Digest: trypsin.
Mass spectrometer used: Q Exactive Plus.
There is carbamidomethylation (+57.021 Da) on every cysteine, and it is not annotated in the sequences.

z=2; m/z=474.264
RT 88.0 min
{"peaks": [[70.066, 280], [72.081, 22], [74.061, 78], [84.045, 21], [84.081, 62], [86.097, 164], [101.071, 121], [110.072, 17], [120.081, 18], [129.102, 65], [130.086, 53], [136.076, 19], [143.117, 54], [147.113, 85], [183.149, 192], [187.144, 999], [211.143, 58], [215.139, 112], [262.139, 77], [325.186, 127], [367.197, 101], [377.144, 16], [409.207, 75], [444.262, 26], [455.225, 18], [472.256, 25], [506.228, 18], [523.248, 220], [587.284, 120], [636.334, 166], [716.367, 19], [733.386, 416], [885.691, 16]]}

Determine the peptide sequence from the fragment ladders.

The neutral mass of the precursor (m/z 474.264, 2+) is 946.513 Da.

y ladder, starting at 19.018 for water plus a proton, read from the C-terminus:
y1 147.113: +128.095 = K
y2 262.139: +115.026 = D
y3 409.207: +147.068 = F
y4 523.248: +114.041 = N
y5 636.334: +113.086 = L/I
y6 733.386: +97.052 = P
Last y -> MH+ (whole peptide): 214.13 = a mass that would fit L/I + T

So far the sequence reads <214.13>PLNFDK, with masses in place of the unread parts. L stands for leucine or isoleucine, which have the same mass.

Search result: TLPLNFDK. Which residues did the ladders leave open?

214.13 = TL (calculated 214.132)
Total: 946.512 Da calculated, 946.513 Da from the precursor.

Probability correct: 99%
Peak identities: 187.14 [a2]; 733.39 [y6]; 70.07 [immonium P]; 523.25 [y4]; 183.15 [internal LP-CO]; 636.33 [y5]; 86.10 [immonium L/I]; 325.19 [internal PLN]; 587.28 [internal PLNFD]; 215.14 [b2]; 367.20 [y6++]; 147.11 [y1]; 74.06 [a1]; 262.14 [y2]; 409.21 [y3]; 129.10 [y1-H2O]; 84.08 [immonium K-NH3]; 211.14 [internal LP]; 130.09 [y1-NH3]; 472.26 [internal PLNF]; 716.37 [y6-NH3]; 120.08 [immonium F]; 506.23 [y4-NH3]; 377.14 [internal NFD]